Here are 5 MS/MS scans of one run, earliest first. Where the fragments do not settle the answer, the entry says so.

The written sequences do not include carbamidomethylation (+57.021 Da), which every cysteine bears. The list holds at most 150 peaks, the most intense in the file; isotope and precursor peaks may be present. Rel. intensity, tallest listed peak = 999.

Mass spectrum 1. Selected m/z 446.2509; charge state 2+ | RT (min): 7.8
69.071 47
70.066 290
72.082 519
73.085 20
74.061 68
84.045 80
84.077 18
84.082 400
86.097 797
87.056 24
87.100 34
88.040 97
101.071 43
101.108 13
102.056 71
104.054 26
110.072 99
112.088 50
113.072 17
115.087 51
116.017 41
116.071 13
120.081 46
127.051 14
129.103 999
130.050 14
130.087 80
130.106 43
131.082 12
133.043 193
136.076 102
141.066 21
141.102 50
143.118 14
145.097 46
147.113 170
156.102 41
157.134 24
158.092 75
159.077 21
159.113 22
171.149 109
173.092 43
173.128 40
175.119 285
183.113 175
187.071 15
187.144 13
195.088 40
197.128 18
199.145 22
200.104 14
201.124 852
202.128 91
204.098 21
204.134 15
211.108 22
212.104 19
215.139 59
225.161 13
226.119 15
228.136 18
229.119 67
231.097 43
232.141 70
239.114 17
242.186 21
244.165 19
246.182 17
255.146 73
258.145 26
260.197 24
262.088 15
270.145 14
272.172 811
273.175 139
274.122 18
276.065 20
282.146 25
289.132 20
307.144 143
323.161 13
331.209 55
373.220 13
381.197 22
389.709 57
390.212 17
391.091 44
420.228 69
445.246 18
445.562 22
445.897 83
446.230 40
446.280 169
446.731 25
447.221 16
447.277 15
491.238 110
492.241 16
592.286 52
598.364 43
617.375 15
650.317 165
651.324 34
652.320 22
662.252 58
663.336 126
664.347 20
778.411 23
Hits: unidentified

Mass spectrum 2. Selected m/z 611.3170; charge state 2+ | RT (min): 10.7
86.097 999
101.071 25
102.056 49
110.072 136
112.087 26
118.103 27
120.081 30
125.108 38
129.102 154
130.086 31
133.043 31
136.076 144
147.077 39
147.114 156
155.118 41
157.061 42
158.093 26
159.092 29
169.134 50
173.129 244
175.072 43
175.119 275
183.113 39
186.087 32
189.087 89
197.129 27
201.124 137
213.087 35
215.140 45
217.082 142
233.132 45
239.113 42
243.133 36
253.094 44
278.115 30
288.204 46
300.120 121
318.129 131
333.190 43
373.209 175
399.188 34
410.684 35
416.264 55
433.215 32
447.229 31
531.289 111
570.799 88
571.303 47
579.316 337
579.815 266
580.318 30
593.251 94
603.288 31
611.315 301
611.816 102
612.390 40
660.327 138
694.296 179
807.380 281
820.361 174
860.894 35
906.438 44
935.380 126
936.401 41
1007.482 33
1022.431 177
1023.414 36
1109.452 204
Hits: unidentified

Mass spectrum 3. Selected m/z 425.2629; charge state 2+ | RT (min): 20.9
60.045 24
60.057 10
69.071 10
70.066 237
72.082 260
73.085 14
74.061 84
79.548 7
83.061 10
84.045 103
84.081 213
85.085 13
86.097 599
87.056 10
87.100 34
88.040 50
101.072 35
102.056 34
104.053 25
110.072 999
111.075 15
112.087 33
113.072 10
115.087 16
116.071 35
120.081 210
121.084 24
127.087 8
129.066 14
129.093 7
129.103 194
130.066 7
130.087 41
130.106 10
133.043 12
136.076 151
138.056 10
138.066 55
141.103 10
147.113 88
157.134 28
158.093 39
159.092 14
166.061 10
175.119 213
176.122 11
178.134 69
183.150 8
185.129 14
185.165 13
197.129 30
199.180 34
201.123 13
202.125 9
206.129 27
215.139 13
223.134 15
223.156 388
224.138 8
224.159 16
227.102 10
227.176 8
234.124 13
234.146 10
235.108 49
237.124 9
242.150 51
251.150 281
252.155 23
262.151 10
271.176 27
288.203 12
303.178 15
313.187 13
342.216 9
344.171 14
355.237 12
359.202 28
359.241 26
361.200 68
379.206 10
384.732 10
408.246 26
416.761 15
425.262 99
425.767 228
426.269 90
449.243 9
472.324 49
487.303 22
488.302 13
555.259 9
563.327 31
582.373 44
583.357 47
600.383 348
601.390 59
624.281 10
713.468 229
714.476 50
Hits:
  TIYLAIR (confidence 85%)
  none of these (confidence 15%)
Modified residues: none
Chemical formula: C40H68N10O10
Error: -0.9 ppm
Residues the ladder does not order: T1-I2
Fragment matches: [(175.12, "y1 +R"), (288.20, "y2 +I"), (359.24, "y3 +A"), (472.32, "y4 +L"), (215.14, "b2 +TI"), (158.09, "y1-NH3"), (271.18, "y2-NH3"), (342.22, "y3-NH3"), (197.13, "b2-H2O"), (74.06, "a1"), (425.26, "parent^2"), (86.10, "imm. L/I"), (112.09, "imm. R-NH3"), (136.08, "imm. Y"), (87.10, "imm. L/I 13C"), (176.12, "y1 13C")]

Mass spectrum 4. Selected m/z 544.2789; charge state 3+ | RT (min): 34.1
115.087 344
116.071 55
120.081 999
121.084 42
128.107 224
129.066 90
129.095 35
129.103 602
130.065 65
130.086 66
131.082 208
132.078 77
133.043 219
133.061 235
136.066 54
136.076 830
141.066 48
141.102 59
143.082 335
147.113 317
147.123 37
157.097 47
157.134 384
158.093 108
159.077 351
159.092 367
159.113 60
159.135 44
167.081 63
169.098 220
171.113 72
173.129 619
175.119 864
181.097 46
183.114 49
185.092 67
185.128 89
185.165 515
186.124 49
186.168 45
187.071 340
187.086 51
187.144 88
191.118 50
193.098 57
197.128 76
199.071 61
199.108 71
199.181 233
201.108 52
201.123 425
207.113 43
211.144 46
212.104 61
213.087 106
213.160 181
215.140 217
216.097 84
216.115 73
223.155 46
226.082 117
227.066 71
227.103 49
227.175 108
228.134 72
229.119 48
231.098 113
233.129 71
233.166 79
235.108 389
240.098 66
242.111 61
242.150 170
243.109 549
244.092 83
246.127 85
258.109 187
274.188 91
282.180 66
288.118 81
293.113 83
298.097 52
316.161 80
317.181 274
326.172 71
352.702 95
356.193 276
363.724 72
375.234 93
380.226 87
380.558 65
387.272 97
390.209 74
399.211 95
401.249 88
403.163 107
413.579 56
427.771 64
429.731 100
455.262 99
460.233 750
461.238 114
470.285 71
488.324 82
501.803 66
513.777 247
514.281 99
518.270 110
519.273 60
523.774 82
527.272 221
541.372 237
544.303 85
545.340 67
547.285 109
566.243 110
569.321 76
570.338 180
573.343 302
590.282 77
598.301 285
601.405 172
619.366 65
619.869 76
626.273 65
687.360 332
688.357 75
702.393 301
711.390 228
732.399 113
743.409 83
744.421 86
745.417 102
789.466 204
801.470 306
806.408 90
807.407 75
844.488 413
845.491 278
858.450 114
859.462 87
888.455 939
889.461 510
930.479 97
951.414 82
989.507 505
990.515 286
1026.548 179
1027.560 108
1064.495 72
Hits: unidentified

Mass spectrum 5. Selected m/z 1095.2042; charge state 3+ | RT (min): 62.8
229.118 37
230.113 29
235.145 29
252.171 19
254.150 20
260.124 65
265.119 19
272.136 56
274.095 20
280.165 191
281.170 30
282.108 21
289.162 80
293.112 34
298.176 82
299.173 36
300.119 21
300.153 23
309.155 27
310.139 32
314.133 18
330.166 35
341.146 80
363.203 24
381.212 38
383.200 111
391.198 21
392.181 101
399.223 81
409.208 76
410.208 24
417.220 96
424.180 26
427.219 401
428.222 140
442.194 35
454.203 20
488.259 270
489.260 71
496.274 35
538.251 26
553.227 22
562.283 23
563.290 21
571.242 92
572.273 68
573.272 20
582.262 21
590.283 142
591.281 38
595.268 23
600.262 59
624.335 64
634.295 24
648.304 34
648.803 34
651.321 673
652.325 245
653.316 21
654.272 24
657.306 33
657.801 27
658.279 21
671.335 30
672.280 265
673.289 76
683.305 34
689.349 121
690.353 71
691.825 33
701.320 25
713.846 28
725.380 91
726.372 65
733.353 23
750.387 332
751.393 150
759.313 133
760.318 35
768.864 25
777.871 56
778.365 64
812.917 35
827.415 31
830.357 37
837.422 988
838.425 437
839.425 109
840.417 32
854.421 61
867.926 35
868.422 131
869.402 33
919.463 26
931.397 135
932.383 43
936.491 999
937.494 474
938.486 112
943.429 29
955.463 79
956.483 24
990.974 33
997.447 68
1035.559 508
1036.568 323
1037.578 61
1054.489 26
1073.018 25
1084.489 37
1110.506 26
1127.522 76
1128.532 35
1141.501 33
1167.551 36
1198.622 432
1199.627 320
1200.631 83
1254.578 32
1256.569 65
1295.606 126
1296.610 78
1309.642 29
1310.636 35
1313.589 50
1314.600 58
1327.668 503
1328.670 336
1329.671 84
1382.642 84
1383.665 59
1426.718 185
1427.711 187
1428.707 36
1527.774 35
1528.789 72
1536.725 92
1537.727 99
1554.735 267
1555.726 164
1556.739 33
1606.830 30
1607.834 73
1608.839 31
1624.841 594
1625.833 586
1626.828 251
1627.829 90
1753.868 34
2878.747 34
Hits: no peptide assigned

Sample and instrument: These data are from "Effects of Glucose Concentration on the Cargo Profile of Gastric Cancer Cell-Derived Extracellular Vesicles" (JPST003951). Material from Mus musculus was analysed. Digestion of the proteins employed trypsin. For these measurements the instrument was Q Exactive.